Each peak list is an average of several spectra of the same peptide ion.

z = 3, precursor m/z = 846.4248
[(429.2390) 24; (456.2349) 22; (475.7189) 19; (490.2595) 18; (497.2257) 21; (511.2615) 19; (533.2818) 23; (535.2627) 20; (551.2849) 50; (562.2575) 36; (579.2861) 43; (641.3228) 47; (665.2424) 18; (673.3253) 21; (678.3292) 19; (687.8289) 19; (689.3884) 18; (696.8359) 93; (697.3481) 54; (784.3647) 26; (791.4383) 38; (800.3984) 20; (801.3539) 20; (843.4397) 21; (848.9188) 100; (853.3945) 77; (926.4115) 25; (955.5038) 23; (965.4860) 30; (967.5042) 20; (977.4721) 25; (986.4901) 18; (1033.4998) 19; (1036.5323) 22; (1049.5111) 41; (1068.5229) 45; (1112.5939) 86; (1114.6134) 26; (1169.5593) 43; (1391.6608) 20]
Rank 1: KTFYTPDPVVGYTDYTFLGQPK - 0.90
Mods: none | Molecular formula: C121H173N25O35 | Monoisotopic mass: 2536.2526 Da | Cleavages seen: 8 of 21 | Order taken from the database: K1-T5, P6-D7, V10-Y12, D14-T16, F17-L18, G19-K22
Ion assignments: 429.2390: y4, 475.7189: b8 2+, 641.3228: b5, 689.3884: y6, 784.3647: b14-NH3 2+, 853.3945: b7, 1049.5111: b9, 1068.5229: y9, 1169.5593: y10

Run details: The sample is from Zea mays. The technique used to fragment the peptides was CID.